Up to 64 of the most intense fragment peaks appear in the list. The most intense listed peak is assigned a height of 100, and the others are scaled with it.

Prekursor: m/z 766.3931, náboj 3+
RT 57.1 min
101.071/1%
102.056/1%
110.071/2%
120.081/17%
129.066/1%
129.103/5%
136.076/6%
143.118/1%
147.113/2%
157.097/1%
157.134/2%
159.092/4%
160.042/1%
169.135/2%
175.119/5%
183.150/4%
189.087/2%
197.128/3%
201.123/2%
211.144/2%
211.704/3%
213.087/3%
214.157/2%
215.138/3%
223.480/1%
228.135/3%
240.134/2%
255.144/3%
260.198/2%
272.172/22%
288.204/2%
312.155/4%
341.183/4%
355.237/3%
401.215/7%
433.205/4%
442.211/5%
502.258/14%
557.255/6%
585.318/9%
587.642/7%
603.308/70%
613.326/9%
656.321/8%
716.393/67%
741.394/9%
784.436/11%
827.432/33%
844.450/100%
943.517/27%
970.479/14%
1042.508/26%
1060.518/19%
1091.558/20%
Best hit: VGVTEVTSASEFFVQITTEPR
P(correct): 0.99
Other contenders: none found
PTMs: none | Chemical formula: C102H161N25O35 | Calculated monoisotopic mass: 2296.1587 Da | Mass error: -0.5 ppm | Share of listed intensity explained: 75% | Bond coverage: 11 of 20 | Precursor neutral mass: 2296.157 Da | Order taken from the database: V1-G2, V3-V6, T7-A9, S10-E11, V14-Q15
Marked peaks: 101.071 imm. Q, 102.056 imm. E, 120.081 imm. F, 129.103 a_2, 157.097 b_2, 175.119 y_1, 189.087 TS internal, 197.128 IT-H2O internal, 201.123 VT internal, 215.138 IT internal, 228.135 VQ internal, 255.144 y_2-NH3, 272.172 y_2, 401.215 y_3, 502.258 y_4, 585.318 b_6, 603.308 y_5, 716.393 y_6, 827.432 y_7-NH3, 844.450 b_9, 943.517 y_8, 1042.508 b_11-H2O, 1060.518 b_11

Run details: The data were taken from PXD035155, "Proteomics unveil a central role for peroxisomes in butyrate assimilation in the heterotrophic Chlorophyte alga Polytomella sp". The sample was obtained from Polytomella sp. SAG 198.80. Conditions of this sample: strain: SAG 198.80; material: cells; medium: HAP medium with acetate (1 gC/L); time: exponential growth phase. Proteins were cut into peptides with trypsin. Source instrument: Q Exactive HF.